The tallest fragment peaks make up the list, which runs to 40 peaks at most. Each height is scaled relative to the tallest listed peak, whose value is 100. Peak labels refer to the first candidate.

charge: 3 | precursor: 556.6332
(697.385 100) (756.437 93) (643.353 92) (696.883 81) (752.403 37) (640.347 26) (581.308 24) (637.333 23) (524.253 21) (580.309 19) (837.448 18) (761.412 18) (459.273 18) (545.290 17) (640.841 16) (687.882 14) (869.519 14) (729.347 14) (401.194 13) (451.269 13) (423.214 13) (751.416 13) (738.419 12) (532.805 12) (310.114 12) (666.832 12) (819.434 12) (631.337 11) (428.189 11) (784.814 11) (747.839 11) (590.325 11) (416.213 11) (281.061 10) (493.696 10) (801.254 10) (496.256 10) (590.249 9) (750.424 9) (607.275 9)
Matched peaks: internal N[Deamidated]GH at 310.114; internal HLLS at 451.269; y12-NH3++ at 581.308; y13-H2O++ at 631.337; y13++ at 640.347; y7 at 643.353; y14-H2O++ at 687.882; y14++ at 696.883; y14++ M+1 at 697.385; y8-H2O at 738.419; y15-NH3++ at 752.403; y8 at 756.437; y9 at 869.519
Leading candidate: FQLTN[Deamidated]GHLLSPLGGGR
Match confidence: moderate, 80%
Other contenders: other - very low, 20%
Measured neutral mass: 1666.878 Da

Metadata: The sample is from Homo sapiens. Recorded for this sample: material: cerebral cortex; clinical group: chronic traumatic encephalopathy; extract: sarkosyl-insoluble fraction. The digest was prepared with trypsin. The instrument was timsTOF Pro.